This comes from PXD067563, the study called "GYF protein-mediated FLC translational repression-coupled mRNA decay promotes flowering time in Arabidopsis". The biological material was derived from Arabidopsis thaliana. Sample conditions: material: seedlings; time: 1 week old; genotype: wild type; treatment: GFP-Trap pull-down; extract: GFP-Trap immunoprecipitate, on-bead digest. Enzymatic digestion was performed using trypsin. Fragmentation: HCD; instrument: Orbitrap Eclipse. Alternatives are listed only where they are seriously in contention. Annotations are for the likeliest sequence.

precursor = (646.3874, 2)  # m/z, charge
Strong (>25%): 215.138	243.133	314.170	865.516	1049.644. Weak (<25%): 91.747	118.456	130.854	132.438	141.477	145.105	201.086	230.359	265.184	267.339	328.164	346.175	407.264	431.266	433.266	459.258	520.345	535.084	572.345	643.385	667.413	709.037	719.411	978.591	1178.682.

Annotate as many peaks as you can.
y3 (407.264), y4 (520.345), y5 (667.413), y7 (865.516), y7(2+) (433.266), y8 (978.591), y9 (1049.644), y10 (1178.682), b2 (243.133), b3 (314.170), a2 (215.138), int EA (201.086), int PTF-18 (328.164), int PTF (346.175), int LPTF (459.258), int PTFIL (572.345), int PTFILF (719.411)

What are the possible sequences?
1. IEALPTFILFK - confident

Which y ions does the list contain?
y3, y4, y5, y7, y8, y9 and y10.

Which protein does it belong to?
Thioredoxin Y1, chloroplastic (At1g76760, Q6NPF9), residues 133 to 143; it is shared, with other genes numbering 4.

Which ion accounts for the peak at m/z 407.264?
At m/z 407.264 the ion is y3, which denotes the last 3 residues (LFK), charge 1+.

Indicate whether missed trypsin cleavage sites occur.
There are none.